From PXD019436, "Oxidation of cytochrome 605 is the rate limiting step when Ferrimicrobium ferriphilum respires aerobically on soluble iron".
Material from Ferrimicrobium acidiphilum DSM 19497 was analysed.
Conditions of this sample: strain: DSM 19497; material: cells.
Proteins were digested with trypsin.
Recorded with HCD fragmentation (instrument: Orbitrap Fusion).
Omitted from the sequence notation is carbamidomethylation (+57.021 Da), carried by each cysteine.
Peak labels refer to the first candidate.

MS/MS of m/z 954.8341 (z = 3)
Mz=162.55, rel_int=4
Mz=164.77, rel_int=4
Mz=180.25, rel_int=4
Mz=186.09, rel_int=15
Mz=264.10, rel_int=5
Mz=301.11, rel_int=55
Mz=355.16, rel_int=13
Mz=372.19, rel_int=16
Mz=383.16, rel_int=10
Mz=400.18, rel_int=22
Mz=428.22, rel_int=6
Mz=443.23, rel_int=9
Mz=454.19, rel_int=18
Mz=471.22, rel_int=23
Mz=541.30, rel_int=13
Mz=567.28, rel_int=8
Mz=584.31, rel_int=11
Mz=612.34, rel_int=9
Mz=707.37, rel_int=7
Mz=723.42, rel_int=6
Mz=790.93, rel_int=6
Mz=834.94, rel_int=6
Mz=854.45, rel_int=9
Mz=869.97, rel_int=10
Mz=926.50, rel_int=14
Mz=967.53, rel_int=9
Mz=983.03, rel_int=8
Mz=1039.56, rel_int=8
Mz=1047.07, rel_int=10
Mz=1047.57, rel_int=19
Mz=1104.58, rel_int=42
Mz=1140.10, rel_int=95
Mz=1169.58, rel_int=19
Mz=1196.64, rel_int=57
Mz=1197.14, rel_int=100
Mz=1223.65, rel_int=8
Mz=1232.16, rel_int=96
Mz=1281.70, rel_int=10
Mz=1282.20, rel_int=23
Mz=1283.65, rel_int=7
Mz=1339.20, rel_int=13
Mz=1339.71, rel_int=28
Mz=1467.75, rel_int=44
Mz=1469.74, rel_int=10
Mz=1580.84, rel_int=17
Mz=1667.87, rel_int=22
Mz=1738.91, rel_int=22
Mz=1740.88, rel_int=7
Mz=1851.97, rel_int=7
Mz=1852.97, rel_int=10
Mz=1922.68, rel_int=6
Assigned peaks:
707.37 → y5
854.45 → y6 +F
967.53 → y7 +I
1169.58 → y9 +SD
1467.75 → y12 +GQI
790.93 → y13^2 +I
1667.87 → y14 +S
1738.91 → y15 +A
869.97 → y15^2
1851.97 → y16 +L
926.50 → y16^2
983.03 → y17^2 +L
1047.07 → y18^2 +Q
1104.58 → y19^2 +D
1140.10 → y20^2 +A
1196.64 → y21^2 +I
1232.16 → y22^2 +A
1281.70 → y23^2 +V
1339.20 → y24^2 +D
186.09 → b2 +AN
301.11 → b3 +D
400.18 → b4 +V
471.22 → b5 +A
584.31 → b6 +I
1580.84 → b16
1223.65 → y22-NH3^2
383.16 → b4-NH3
454.19 → b5-NH3
567.28 → b6-NH3
372.19 → a4
443.23 → a5
428.22 → internal IADQ
1047.57 → y18^2+i
1197.14 → y21^2+i
1282.20 → y23^2+i
1339.71 → y24^2+i
1852.97 → y16+i
Candidate peptides: {"ANDVAIADQLLASIGQISDIFW[Oxidation]ETKK": 0.70, "anything else": 0.30}
Measured neutral mass: 2861.480 Da